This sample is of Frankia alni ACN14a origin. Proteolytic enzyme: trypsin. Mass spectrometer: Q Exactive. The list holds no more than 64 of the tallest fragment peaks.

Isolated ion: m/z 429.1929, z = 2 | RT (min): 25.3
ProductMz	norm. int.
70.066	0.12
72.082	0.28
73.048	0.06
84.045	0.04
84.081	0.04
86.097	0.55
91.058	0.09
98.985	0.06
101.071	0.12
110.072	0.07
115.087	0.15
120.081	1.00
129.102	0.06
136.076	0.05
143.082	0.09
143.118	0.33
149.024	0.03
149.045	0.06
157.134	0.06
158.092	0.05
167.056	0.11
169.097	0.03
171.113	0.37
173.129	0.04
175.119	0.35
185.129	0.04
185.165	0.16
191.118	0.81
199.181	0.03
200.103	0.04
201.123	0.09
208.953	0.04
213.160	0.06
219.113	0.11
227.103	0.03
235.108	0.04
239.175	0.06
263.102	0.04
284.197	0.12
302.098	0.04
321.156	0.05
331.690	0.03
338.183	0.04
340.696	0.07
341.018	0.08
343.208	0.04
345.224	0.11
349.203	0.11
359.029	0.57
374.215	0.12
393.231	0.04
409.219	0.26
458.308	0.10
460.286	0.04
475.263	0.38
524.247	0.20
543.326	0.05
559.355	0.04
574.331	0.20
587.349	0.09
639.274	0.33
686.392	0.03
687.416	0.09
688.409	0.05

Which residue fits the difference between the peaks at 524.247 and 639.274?
The gap comes to 115.027. The residue that fits is aspartate (D), residue mass 115.027.

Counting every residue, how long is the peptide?
7 residues long.

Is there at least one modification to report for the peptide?
The answer is no.

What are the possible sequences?
AFDDAYR
Confidence in the match: very strong, 99%

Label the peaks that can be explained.
y1 at 175.119; y2 at 338.183; y3 at 409.219; y4 at 524.247; y5 at 639.274; b2 at 219.113; y1-NH3 at 158.092; y2-NH3 at 321.156; a2 at 191.118; internal-DDA at 302.098; imm(F) at 120.081; imm(Y) at 136.076
Looks chimeric with: VALVTGAAR, charge 2, m/z 429.26; its peaks: b2 at 171.113; b3 at 284.197; y4 at 374.215; y5 at 475.263; y6 at 574.331; y7 at 687.416